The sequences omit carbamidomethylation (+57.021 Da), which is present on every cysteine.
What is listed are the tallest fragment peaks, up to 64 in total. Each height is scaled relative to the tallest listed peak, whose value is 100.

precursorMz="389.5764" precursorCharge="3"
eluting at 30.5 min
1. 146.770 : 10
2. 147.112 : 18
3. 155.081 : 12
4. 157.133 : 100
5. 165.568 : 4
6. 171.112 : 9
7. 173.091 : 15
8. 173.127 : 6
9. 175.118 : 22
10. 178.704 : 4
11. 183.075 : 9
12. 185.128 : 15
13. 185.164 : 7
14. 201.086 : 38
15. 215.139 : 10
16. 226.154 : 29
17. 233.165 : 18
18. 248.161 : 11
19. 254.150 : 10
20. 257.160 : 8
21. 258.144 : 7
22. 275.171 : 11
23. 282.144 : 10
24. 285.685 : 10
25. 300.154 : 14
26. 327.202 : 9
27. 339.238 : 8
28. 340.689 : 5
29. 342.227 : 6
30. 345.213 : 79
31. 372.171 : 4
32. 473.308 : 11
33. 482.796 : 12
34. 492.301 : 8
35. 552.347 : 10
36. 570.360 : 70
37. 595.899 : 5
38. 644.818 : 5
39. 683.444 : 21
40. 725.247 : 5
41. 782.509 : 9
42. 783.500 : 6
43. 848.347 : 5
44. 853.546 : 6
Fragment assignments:
147.112: y1
248.161: y2
345.213: y3
473.308: y4
570.360: y5
285.685: y5 2+
683.444: y6
342.227: y6 2+
782.509: y7
853.546: y8
185.128: b2
327.202: y3-H2O
552.347: y5-H2O
482.796: y9-H2O 2+
157.133: a2
171.112: internal AV
173.091: internal EA-CO
183.075: internal EA-H2O
201.086: internal EA
226.154: internal PK
282.144: internal EAV-H2O
300.154: internal EAV
339.238: internal LPK
Proposed peptide: AIEAVLPKPTK
Estimated probability: 99%
Also possible: none
Matched intensity: 75%
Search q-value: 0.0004
From protein: Chaperone protein dnaJ 2 (ATJ2, P42825)
Location: 354-364
Species: Arabidopsis thaliana
Neutral mass: 1165.707 Da

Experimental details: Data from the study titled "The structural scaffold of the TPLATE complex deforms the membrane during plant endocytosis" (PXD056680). Source organism: Arabidopsis thaliana. Digestion enzyme: trypsin.